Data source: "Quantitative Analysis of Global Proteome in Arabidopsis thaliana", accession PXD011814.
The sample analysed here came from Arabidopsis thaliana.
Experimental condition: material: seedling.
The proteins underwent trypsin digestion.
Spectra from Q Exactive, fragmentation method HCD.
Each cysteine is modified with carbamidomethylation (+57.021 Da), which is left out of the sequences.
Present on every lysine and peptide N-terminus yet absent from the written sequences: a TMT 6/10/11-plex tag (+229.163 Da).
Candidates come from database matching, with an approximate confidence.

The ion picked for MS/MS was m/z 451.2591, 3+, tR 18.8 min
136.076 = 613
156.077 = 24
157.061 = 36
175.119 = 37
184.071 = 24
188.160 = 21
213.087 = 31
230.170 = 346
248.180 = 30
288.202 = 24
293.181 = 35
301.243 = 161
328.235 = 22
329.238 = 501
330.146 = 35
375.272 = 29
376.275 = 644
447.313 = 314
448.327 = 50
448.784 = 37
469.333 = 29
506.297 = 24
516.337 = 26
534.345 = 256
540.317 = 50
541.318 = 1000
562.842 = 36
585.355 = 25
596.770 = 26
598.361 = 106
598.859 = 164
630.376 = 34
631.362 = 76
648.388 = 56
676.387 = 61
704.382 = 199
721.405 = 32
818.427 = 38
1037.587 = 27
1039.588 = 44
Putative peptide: VPDYNSAK
P(correct): 99%
Modifications: only the fixed ones
Theoretical neutral mass: 1350.7549 Da
Precursor mass error: +0.4 ppm
Share of listed intensity explained: 82%
Bonds covered: 6 of 7
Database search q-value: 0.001
Neutral mass: 1350.755 Da
Matched peaks: {"b3": 541.318, "y1": 376.275, "imm. Y": 136.076, "b1": 329.238, "cleaved tag": 230.170, "y2": 447.313, "y3": 534.345, "b4": 704.382, "a1": 301.243, "y4-NH3": 631.362, "precursor++": 676.387, "y4": 648.388, "b5": 818.427, "y4-H2O": 630.376, "internal PD": 213.087, "y3-H2O": 516.337}